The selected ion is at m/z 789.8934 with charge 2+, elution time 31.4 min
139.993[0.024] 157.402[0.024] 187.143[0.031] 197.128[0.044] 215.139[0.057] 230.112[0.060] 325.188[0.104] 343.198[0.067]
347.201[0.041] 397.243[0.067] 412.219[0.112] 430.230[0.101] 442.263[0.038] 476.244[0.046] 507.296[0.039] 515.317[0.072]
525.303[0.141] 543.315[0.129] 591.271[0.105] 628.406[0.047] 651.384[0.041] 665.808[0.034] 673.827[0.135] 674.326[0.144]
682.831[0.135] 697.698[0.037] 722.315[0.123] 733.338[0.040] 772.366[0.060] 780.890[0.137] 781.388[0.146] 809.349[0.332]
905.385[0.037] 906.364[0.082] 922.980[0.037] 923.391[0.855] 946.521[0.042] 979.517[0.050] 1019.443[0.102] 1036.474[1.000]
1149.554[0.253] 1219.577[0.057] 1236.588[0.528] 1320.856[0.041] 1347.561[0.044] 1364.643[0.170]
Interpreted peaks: 347.201 [y3], 476.244 [y4], 591.271 [y5], 722.315 [y6], 809.349 [y7], 923.391 [y8], 1036.474 [y9], 1149.554 [y10], 1236.588 [y11], 1364.643 [y12], 682.831 [y12 2+], 215.139 [b2], 343.198 [b3], 430.230 [b4], 543.315 [b5], 905.385 [y8-H2O], 906.364 [y8-NH3], 1019.443 [y9-NH3], 1219.577 [y11-NH3], 673.827 [y12-H2O 2+], 197.128 [b2-H2O], 325.188 [b3-H2O], 412.219 [b4-H2O], 525.303 [b5-H2O], 187.143 [a2], 515.317 [a5], 780.890 [precursor-H2O 2+], 781.388 [precursor-NH3 2+], 230.112 [TQ internal], 442.263 [QSLL internal], 674.326 [y12-H2O 2+ isotope]
Best hit: LTQSLLNSMDEATR (confidence 99%)
PTMs: none; Precursor error: +0.2 ppm; Explained intensity: 90%; Bond coverage: 10 of 13; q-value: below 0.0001; Source protein: VWFA domain-containing protein (FEAC_18880, A0A0D8FTX2); Position in protein: 229-242; Protein's organism: Ferrimicrobium acidiphilum; Measured neutral mass: 1577.772 Da

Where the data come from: This sample is of Ferrimicrobium acidiphilum DSM 19497 origin. The sample: strain: DSM 19497; material: cells. For digestion, trypsin was used. Instrument: Orbitrap Fusion; fragmentation: HCD.